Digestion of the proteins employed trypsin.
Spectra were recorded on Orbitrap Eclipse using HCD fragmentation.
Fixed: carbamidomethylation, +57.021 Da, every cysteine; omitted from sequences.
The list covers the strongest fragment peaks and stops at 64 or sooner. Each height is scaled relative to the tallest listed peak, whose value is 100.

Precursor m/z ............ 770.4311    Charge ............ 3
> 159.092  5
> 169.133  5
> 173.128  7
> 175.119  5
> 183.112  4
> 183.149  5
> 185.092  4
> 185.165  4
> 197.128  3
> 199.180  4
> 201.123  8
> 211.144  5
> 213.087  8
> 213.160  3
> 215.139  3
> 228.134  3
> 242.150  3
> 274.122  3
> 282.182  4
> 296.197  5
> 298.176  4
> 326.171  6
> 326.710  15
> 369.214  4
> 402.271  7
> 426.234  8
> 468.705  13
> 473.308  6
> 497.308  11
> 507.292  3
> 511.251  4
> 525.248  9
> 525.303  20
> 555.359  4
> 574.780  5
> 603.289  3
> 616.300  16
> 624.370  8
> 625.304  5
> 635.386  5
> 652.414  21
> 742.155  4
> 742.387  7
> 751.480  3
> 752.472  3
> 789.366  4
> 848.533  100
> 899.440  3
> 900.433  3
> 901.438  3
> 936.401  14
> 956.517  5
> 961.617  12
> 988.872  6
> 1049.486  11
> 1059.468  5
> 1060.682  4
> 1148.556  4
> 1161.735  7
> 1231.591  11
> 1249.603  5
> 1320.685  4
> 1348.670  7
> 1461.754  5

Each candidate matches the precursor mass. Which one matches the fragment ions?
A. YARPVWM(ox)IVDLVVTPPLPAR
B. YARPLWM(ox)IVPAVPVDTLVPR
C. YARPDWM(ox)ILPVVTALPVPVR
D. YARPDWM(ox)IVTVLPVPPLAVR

Choose D, YARPDWM(ox)IVTVLPVPPLAVR. Matching b and y ions: 1 for A, 1 for B, 8 for C and 21 for D.

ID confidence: 99%
Peaks accounted for: imm W at 159.092; int(PV-CO) at 169.133; int(VT-CO) at 173.128; y1 at 175.119; int(VT-H2O) at 183.112; int(LP-CO) at 183.149; int(PD-CO) at 185.092; int(IV-CO) at 185.165; int(PV) at 197.128; int(VT) at 201.123; int(LP) at 211.144; int(PD) at 213.087; int(IV) at 213.160; int(PLA) at 282.182; y6(2+) at 326.710; b7(2+) at 468.705; b8(2+) at 525.248; y5 at 555.359; b9(2+) at 574.780; b5 at 603.289; b10-H2O(2+) at 616.300; b10(2+) at 625.304; y6-NH3 at 635.386; y6 at 652.414; y7 at 751.480; b6 at 789.366; y8 at 848.533; b7 at 936.401; y9 at 961.617; b8 at 1049.486; y10 at 1060.682; b9 at 1148.556; y11 at 1161.735; b10-H2O at 1231.591; b10 at 1249.603; b11 at 1348.670; b12 at 1461.754